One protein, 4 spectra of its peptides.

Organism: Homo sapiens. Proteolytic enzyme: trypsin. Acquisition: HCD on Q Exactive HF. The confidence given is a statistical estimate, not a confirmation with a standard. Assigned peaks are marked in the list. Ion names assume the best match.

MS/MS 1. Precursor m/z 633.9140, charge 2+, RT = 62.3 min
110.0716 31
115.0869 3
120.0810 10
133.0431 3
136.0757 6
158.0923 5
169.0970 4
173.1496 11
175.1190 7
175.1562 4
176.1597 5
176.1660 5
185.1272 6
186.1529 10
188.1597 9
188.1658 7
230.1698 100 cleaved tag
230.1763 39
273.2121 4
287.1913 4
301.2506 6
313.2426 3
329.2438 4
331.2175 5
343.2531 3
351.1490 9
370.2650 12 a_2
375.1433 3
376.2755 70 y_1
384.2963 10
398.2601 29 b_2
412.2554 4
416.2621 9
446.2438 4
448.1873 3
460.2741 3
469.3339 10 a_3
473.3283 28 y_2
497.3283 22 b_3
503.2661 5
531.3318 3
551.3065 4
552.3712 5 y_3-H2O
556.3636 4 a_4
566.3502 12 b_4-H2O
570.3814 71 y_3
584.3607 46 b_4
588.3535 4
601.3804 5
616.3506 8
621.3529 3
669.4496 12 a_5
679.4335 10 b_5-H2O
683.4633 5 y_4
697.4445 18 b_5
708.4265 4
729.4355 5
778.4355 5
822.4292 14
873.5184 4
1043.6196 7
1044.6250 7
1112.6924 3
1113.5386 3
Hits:
- (+229.16)-PAVSLPPK(+229.16) (firm)

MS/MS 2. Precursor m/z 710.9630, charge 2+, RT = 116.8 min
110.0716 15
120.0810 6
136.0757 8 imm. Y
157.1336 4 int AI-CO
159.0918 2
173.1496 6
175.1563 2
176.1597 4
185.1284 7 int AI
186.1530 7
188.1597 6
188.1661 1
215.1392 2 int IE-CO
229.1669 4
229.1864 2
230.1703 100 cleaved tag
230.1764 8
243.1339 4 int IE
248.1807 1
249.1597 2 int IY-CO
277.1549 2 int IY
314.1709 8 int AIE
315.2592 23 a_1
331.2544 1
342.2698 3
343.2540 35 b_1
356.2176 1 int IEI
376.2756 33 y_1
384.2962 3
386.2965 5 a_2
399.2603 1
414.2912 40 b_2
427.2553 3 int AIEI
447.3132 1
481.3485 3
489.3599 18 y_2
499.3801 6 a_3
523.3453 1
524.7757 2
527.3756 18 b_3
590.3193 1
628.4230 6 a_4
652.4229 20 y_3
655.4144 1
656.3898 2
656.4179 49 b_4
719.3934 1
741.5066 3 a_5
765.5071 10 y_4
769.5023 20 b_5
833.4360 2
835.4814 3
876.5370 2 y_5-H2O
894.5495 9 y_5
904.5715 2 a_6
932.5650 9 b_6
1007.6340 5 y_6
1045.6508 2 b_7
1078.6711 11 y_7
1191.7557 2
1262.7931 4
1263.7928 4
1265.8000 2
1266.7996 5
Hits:
- (+229.16)-IAIEIYLK(+229.16) (firm)

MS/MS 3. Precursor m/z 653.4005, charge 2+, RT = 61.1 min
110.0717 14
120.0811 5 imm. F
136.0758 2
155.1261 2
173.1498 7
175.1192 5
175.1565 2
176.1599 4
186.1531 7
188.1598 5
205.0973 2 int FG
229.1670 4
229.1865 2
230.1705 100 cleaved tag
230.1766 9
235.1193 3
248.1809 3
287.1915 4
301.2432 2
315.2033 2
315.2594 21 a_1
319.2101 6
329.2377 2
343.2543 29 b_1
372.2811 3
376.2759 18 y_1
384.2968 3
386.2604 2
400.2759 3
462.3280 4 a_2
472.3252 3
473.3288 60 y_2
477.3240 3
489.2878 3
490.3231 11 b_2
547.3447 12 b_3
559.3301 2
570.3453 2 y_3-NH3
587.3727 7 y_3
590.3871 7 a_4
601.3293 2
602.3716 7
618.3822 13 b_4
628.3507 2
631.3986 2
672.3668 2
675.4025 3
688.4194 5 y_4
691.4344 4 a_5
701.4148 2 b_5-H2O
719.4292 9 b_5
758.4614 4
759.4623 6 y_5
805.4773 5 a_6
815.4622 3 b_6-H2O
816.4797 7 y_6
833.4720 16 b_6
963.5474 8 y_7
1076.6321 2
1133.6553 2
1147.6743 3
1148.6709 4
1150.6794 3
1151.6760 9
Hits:
- (+229.16)-LFGATNPK(+229.16) (firm)

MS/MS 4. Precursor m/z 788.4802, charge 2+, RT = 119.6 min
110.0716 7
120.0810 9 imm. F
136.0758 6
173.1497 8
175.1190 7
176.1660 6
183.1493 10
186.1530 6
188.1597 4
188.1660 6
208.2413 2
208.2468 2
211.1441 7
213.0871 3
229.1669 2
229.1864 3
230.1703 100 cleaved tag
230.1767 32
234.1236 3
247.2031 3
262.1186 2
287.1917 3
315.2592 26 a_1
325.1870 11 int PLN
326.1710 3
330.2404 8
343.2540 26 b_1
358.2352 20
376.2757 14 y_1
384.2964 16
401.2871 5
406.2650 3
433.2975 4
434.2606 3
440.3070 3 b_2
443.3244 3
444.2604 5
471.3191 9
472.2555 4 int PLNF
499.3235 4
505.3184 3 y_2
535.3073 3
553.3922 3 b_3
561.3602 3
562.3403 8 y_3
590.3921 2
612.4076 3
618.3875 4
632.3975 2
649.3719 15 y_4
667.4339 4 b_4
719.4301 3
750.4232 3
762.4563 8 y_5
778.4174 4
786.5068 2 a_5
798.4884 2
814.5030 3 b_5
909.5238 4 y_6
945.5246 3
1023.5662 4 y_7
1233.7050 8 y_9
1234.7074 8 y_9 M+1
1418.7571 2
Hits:
- (+229.16)-LPLNFLSGEK(+229.16) (firm)

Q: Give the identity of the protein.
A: N-alpha-acetyltransferase 15, NatA auxiliary subunit (NAA15, Q9BXJ9).

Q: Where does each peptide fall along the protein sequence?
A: PAVSLPPK (2-9), LPLNFLSGEK (296-305), IAIEIYLK (560-567), LFGATNPK (741-748).

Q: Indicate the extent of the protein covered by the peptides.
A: They cover 4% of the protein, 34 of its 866 residues.